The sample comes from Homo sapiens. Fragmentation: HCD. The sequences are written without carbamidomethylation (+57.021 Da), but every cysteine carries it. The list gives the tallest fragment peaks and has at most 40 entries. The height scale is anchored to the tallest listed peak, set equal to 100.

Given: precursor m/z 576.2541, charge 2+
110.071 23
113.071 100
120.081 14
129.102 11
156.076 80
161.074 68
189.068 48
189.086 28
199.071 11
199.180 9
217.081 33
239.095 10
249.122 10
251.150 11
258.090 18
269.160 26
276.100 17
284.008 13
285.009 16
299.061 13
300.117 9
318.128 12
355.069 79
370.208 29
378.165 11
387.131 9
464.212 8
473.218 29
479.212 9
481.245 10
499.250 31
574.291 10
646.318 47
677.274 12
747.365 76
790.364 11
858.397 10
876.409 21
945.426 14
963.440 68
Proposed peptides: {"GMSETFETLH": "confident"}
Modified residues: none | Formula: C49H74N12O18S | Monoisotopic mass: 1150.4965 Da | Precursor error: -2.5 ppm | Explained intensity: 72% | Cleavages seen: 8 of 9 | Stretches of unproven order: G1-M2
Labelled peaks:
- y1, 156.08
- y6, 747.37
- a2, 161.07
- y8, 963.44
- b2, 189.07
- y5, 646.32
- int SE, 217.08
- y4, 499.25
- y8-H2O 2+, 473.22
- y3, 370.21
- int SE-CO, 189.09
- y2, 269.16
- imm H, 110.07
- y7, 876.41
- b3-H2O, 258.09
- b3, 276.10
- y8-H2O, 945.43
- imm F, 120.08
- int SET, 318.13
- int ETF, 378.17
- int SE-H2O, 199.07
- y2-H2O, 251.15
- y7-H2O, 858.40
- int TF, 249.12
- b4-H2O, 387.13
- int TFET, 479.21
- int SET-H2O, 300.12